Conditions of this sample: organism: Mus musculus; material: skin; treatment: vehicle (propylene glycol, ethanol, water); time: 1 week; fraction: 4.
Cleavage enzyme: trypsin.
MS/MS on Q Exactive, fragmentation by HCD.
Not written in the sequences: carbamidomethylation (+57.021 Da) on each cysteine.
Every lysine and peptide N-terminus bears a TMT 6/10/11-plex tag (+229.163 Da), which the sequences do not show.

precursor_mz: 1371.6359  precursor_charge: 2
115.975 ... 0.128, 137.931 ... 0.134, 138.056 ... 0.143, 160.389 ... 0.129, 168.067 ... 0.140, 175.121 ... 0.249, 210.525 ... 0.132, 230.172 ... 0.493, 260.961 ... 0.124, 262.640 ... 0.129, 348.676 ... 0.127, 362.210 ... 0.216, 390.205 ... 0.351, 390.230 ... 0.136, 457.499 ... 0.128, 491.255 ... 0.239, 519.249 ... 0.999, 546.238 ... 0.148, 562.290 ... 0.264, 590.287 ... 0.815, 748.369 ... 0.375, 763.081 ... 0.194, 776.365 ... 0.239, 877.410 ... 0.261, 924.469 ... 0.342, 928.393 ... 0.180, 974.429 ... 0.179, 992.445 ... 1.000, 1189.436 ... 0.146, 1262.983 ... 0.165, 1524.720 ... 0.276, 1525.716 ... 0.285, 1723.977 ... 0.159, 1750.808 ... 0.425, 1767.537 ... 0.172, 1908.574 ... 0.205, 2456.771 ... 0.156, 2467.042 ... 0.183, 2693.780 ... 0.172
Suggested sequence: CEAWTDPEPGPAYDLTFCEVR (90%)
Share of listed intensity explained: 69%; Backbone bonds with an ion: 9 of 20; From protein: Myomesin 2 (Myom2, Q14BI5); Protein positions: 805-825; Measured neutral mass: 2741.257 Da; Residues whose order the peaks leave open: P7-E8, P9-D14, L15-V20
What each peak is: 992.445 is b6, 519.249 is b2, 590.287 is b3, 230.172 is tag ion, 1750.808 is y15, 748.369 is a4, 390.205 is b1, 924.469 is y7, 1525.716 is y13 13C, 1524.720 is y13, 562.290 is a3, 877.410 is b5, 175.121 is y1, 776.365 is b4, 491.255 is a2, 362.210 is a1, 974.429 is b6-18, 546.238 is y4-17